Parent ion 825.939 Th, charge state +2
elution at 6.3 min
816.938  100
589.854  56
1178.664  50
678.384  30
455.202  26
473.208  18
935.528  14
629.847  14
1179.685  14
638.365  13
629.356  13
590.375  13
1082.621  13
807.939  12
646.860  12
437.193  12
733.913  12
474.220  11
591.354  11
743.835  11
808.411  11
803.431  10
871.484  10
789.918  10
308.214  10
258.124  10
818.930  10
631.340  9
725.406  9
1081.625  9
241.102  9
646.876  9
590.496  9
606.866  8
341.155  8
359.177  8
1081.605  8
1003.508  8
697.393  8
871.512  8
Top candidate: [Carbamidomethyl]-EATNPPIIQEEKPK
Confidence in the match: 30%
Competing matches: E[Carbamidomethyl]ATNPPIIQEEKPK (prob. 5%)
These differ only in where the modification sits.
Identified fragments, assuming the first:
871.48  y7
1081.63  y9
1178.66  y10
589.85  y10++
646.86  y11++
697.39  y12++
473.21  b4
1003.51  b9-H2O
816.94  prec-H2O++
678.38  internal-PPIIQE
1082.62  y9 isotope

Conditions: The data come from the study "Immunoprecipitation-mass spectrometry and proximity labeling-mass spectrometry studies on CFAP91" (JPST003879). The sample was obtained from Mus musculus. The study asks which proteins interact with or lie close to the radial spoke 3 protein CFAP91 in mouse testis and sperm. Testis lysates from wild-type mice and from Cfap91 knockout mice rescued with a CFAP91-BioID2-3xFLAG transgene were immunoprecipitated with anti-FLAG. Sperm from the same genotypes were biotin-labelled and streptavidin pull-downs were analysed by LC-MS/MS. Experimental condition: method: nanoLC-MS/MS, timsTOF Pro. The proteins had been digested by trypsin.